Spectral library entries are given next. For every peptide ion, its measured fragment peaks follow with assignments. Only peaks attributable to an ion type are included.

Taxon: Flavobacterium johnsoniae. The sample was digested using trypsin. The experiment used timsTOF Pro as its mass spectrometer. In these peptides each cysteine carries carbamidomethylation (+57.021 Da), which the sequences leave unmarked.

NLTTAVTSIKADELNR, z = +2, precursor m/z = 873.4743
329.179 2 b3
473.271 1 a5
483.252 4 b5-18
501.266 1 b5
531.287 4 y4
623.347 1 y11^2
646.326 2 y5
709.376 1 y13^2
717.351 2 y6
751.398 2 y14-17^2
770.410 1 b8-18
845.437 2 y7
846.443 2 y7 M+1
864.965 3 p-17^2
958.529 1 y8
1146.609 7 y10
1518.815 4 y14
1745.940 100 p
Assignment confidence: firm, 99%

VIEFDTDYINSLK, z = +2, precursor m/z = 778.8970
342.198 34 b3
392.145 10 int EFD
461.269 30 y4
478.230 7 int YINS
479.180 8 int FDTD
495.171 17 int DTDY
574.353 18 y5
604.299 30 b5
608.297 12 y10^2
737.418 43 y6
852.445 29 y7
953.491 39 y8
1050.507 7 y9-18
1068.523 100 y9
1198.571 7 y10-17
1215.593 83 y10
1344.629 66 y11
1556.784 19 p
Assignment confidence: firm, 99%